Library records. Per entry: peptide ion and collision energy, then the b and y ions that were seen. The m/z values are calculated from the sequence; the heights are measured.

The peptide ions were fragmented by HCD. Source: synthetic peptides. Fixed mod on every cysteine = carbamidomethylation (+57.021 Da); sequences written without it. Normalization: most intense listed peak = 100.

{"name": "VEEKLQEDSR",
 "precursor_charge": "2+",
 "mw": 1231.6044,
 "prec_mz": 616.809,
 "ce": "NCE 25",
 "peaks": [[175.119, 2, "y1"], [229.118, 21, "b2"], [262.151, 100, "y2"], [358.161, 12, "b3"], [377.178, 8, "y3"], [438.233, 19, "y7++"], [486.256, 8, "b4"], [502.754, 91, "y8++"], [506.221, 13, "y4"], [567.275, 21, "y9++"], [599.340, 16, "b5"], [634.279, 39, "y5"], [727.398, 8, "b6"], [747.363, 48, "y6"], [856.441, 5, "b7"], [875.458, 13, "y7"], [971.468, 66, "b8"], [1004.501, 20, "y8"], [1133.543, 1, "y9"]]}

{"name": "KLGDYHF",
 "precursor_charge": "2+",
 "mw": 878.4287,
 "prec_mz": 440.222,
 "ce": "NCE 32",
 "peaks": [[166.086, 31, "y1"], [303.145, 100, "y2"], [414.235, 13, "b4"], [466.208, 41, "y3"], [577.298, 28, "b5"], [581.235, 7, "y4"], [638.257, 69, "y5"], [714.357, 12, "b6"], [751.341, 68, "y6"]]}

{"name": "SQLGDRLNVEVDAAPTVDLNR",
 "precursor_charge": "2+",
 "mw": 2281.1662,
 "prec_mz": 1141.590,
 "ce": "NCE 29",
 "peaks": [[175.119, 17, "y1"], [216.098, 5, "b2"], [402.246, 74, "y3"], [517.273, 7, "y4"], [657.331, 10, "b6"], [814.442, 11, "y7"], [885.479, 6, "y8"], [891.479, 76, "y16++"], [956.516, 100, "y9"], [1034.045, 7, "y19++"], [1054.535, 6, "b20++"], [1071.543, 11, "y10"], [1112.569, 17, "b10"], [1211.638, 6, "b11"], [1299.654, 10, "y12"], [1326.665, 97, "b12"], [1398.722, 8, "y13"], [1468.739, 20, "b14"], [1880.935, 22, "b18"]]}

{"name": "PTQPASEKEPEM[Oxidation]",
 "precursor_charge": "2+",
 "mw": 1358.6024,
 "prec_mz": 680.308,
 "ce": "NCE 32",
 "peaks": [[166.053, 11, "y1"], [199.108, 15, "b2"], [295.096, 7, "y2"], [327.166, 36, "b3"], [392.149, 39, "y3"], [517.229, 11, "y9++"], [649.286, 12, "y5"], [778.329, 8, "y6"], [865.361, 13, "y7"], [936.398, 12, "y8"], [968.468, 10, "b9"], [1033.451, 100, "y9"]]}

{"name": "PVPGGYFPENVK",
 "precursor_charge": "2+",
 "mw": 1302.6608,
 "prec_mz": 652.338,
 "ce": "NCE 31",
 "peaks": [[147.113, 7, "y1"], [197.128, 20, "b2"], [246.181, 3, "y2"], [360.224, 6, "y3"], [489.267, 1, "y4"], [554.277, 100, "y10++"], [586.320, 50, "y5"], [603.811, 3, "y11++"], [733.388, 22, "y6"], [896.451, 5, "y7"], [953.473, 19, "y8"], [1010.494, 40, "y9"], [1107.547, 59, "y10"]]}

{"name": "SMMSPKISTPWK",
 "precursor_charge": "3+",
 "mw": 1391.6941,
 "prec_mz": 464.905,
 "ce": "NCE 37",
 "peaks": [[147.113, 41, "y1"], [215.626, 1, "y3++"], [219.080, 35, "b2"], [333.192, 25, "y2"], [350.120, 5, "b3"], [430.245, 100, "y3"], [478.782, 36, "y8++"], [522.298, 14, "y9++"], [531.293, 14, "y4"], [587.818, 2, "y10++"], [618.325, 39, "y5"], [731.409, 53, "y6"], [859.504, 24, "y7"], [956.556, 18, "y8"], [1043.588, 4, "y9"]]}

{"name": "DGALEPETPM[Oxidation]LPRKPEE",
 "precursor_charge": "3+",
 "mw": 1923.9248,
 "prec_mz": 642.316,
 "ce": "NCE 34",
 "peaks": [[148.060, 10, "y1"], [173.056, 43, "b2"], [244.093, 100, "b3"], [357.177, 16, "b4"], [374.156, 11, "y3"], [486.219, 5, "b5"], [502.251, 2, "y4"], [508.266, 2, "y8++"], [556.792, 35, "y9++"], [607.316, 19, "y10++"], [658.352, 2, "y5"], [671.837, 4, "y11++"], [712.348, 4, "b13++"], [720.364, 47, "y12++"], [755.405, 20, "y6"], [776.395, 7, "b14++"], [784.885, 3, "y13++"], [868.489, 4, "y7"], [1015.524, 2, "y8"], [1112.577, 14, "y9"], [1213.625, 2, "y10"]]}

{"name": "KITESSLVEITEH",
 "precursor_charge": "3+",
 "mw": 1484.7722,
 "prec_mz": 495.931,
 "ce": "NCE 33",
 "peaks": [[156.077, 100, "y1"], [242.186, 2, "b2"], [250.129, 2, "y4++"], [285.119, 17, "y2"], [343.234, 2, "b3"], [364.185, 2, "y6++"], [386.167, 33, "y3"], [472.277, 3, "b4"], [499.251, 21, "y4"], [559.309, 3, "b5"], [628.294, 28, "y5"], [646.341, 17, "b6"], [727.362, 10, "y6"], [759.425, 20, "b7"], [858.493, 3, "b8"], [987.536, 1, "b9"]]}